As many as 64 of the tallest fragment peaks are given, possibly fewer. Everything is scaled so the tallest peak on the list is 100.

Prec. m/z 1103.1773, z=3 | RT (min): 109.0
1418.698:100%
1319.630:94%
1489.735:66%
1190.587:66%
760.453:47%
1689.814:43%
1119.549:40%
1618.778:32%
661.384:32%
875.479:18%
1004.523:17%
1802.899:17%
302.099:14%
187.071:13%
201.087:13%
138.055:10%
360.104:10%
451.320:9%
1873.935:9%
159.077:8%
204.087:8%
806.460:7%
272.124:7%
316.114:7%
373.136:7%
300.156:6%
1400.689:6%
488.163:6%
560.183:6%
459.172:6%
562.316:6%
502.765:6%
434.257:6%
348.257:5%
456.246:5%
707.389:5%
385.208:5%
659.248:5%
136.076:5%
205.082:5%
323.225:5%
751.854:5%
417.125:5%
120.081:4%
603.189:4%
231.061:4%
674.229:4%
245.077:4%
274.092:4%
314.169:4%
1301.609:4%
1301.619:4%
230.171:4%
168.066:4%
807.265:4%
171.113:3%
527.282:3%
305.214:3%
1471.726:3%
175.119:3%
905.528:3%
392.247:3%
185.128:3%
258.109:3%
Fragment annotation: 205.082 (y(2)); 807.265 (y(8)); 434.257 (b(1)); 562.316 (b(3)); 661.384 (b(4)); 760.453 (b(5)); 875.479 (b(6)); 1004.523 (b(7)); 1119.549 (b(8)); 1190.587 (b(9)); 1319.630 (b(10)); 1418.698 (b(11)); 1489.735 (b(12)); 1618.778 (b(13)); 1689.814 (b(14)); 1802.899 (b(15)); 1873.935 (b(16)); 187.071 (y(2)-18); 302.099 (y(3)-18); 417.125 (y(4)-18); 488.163 (y(5)-18); 603.189 (y(6)-18); 1301.619 (b(10)-18); 1400.689 (b(11)-18); 1471.726 (b(12)-18); 171.113 (internal AV); 185.128 (internal AL); 201.087 (internal AE); 231.061 (internal DD); 245.077 (internal DE); 258.109 (internal AGE); 272.124 (internal AEA); 300.156 (internal AEV); 314.169 (internal VVD); 316.114 (internal EDA); 360.104 (internal DED); 373.136 (internal AGED); 385.208 (internal AVVD); 459.172 (internal VDED); 305.214 (whole tag)
Likeliest peptide: [+304.2071]-EGAVVDEDAEVAEALAALEAATAGEDADDAD
Match probability: 0.99
Modified residues: a TMTpro tag on the N-terminus; Formula: C130[13C]7H216N32[15N]2O60; Calculated mass: 3306.5072 Da; Error: +0.9 ppm; Share of listed intensity explained: 86%; Bond coverage: 17 of 30; Protein's organism: Rattus norvegicus; Residues whose order the peaks leave open: G2-A3, A17-A23, G24-D29, A30-D31

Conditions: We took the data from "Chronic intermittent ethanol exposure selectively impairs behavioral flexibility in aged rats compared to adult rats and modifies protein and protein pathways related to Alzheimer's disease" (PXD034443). Sample species: Rattus norvegicus. Sample conditions: material: hippocampus; time: young adult (8 weeks old at start); tmt mix: ethanol gavage and water gavage rats; fraction: 1. The proteins were cleaved with trypsin. The instrument was Q Exactive HF.